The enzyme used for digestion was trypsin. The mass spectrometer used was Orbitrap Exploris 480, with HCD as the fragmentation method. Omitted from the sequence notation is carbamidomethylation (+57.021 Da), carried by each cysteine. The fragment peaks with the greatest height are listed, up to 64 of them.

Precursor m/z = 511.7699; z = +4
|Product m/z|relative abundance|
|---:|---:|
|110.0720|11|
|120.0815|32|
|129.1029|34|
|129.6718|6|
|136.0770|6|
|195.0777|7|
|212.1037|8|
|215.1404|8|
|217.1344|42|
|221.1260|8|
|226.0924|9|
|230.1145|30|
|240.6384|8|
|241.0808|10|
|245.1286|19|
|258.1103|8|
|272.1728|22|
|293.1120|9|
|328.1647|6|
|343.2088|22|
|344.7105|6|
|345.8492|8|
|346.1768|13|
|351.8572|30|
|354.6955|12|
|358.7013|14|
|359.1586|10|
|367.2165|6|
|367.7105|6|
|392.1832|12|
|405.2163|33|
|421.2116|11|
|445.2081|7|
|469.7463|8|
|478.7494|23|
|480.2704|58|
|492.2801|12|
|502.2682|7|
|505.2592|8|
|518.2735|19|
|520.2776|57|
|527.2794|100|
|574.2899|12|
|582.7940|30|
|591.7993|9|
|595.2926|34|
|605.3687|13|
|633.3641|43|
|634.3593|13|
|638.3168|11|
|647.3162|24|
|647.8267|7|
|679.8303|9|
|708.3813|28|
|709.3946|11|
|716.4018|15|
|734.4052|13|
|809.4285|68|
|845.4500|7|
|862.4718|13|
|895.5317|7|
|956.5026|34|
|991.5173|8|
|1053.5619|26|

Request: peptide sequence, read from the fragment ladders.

The precursor m/z of 511.7699 at charge 4+ translates to a neutral mass of 2043.050 Da.

Reading from the C-terminal end, the y series starts at water plus a proton (19.018):
y2 272.1728: +253.1550 = a gap that could be P + R
y3 343.2088: +71.0360 = A
y4 480.2704: +137.0616 = H
y5 595.2926: +115.0222 = D
y6 708.3813: +113.0887 = L/I
y7 809.4285: +101.0472 = T
y8 956.5026: +147.0741 = F
y9 1053.5619: +97.0593 = P
Going from the last y ion to the whole peptide (MH+): 990.50 = an unread stretch

b series, N-terminal residue first, counted from a proton (1.007):
b ion 421.2116: +420.2043 = an unread stretch
b ion 520.2776: +99.0660 = V
b ion 633.3641: +113.0865 = L/I
b ion 734.4052: +101.0411 = T
b ion 862.4718: +128.0666 = Q
b ion 991.5173: +129.0455 = E

That gives [420.2043 Da]VLTQEPFTLDHA[253.1550 Da]; these steps do not settle the rest. Mass does not tell L from I, so L stands for either.

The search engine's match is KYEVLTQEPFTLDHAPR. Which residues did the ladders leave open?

420.2043 = KYE (calculated 420.201)
253.1550 = PR (calculated 253.154)
Calculated mass 2043.043 Da; observed 2043.050 Da.

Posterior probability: 0.99
What each peak is: 110.07 = Imm-H, 120.08 = Imm-F, 136.08 = Imm-Y, 212.10 = internal-TQ-H2O, 215.14 = internal-LT, 217.13 = internal-PF-CO, 230.11 = internal-TQ, 240.64 = y4(2+), 245.13 = internal-PF, 258.11 = internal-QE, 272.17 = y2, 293.11 = internal-YE, 343.21 = y3, 346.18 = y6-NH3(2+), 351.86 = y9(3+), 354.70 = y6(2+), 358.70 = b6-H2O(2+), 359.16 = internal-TQE, 367.71 = b6(2+), 392.18 = internal-YEV, 405.22 = y7(2+), 421.21 = b3, 469.75 = y8-H2O(2+), 478.75 = y8(2+), 480.27 = y4, 492.28 = a4, 502.27 = b4-H2O, 518.27 = y9-H2O(2+), 520.28 = b4, 527.28 = y9(2+), 574.29 = internal-PFTLD, 582.79 = y10-H2O(2+), 591.80 = y10(2+), 595.29 = y5, 605.37 = a5, 633.36 = b5, 647.32 = y11-NH3(2+), 708.38 = y6, 716.40 = b6-H2O, 734.41 = b6, 809.43 = y7, 845.45 = b7-NH3, 862.47 = b7, 956.50 = y8, 991.52 = b8, 1053.56 = y9